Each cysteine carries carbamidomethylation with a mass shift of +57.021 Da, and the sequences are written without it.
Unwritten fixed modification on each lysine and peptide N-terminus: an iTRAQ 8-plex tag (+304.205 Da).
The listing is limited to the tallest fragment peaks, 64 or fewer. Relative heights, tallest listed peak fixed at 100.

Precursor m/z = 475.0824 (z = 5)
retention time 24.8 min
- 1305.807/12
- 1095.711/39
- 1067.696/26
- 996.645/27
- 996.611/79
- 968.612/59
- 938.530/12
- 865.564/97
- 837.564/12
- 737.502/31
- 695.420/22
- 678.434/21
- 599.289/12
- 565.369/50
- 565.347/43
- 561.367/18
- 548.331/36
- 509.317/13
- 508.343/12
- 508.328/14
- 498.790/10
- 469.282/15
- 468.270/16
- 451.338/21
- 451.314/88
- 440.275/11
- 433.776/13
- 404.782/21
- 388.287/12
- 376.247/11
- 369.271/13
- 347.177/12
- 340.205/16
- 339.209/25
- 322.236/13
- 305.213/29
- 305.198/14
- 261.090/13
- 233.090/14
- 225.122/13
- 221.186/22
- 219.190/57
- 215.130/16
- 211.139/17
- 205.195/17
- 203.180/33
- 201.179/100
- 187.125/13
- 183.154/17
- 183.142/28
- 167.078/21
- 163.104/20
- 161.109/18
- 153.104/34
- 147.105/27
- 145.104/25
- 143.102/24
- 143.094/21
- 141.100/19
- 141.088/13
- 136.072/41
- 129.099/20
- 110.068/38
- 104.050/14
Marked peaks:
104.050,imm(M)
305.213,cleaved tag
404.782,b2^2+
451.314,y1
508.343,y2
548.331,y3-NH3
565.369,y3
678.434,y4
737.502,b1
837.564,a3
865.564,b3
938.530,y6
968.612,a4
996.611,b4
1305.807,b7
Match: KAGMVPLQMELGGK (high)
Molecular formula: C84[13C]21H183N26[15N]3O27S2 | Theoretical neutral mass: 2370.3895 Da | Cleavages seen: 10 of 13 | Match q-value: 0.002 | Protein: NADP-dependent glyceraldehyde-3-phosphate dehydrogenase (Ahy_B06g085678, A0A444YVA2) | Position in protein: 255-268 | Organism: Arachis hypogaea | Measured neutral mass: 2370.376 Da

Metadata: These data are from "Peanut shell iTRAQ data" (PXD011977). The material is from Arachis hypogaea. Experimental condition: run type: fraction series; material: shell; extract: high-pH reversed-phase peptide fraction; itraq channels: mixed treatment conditions. Proteins were proteolysed with trypsin. Mass spectrometer: TripleTOF 5600.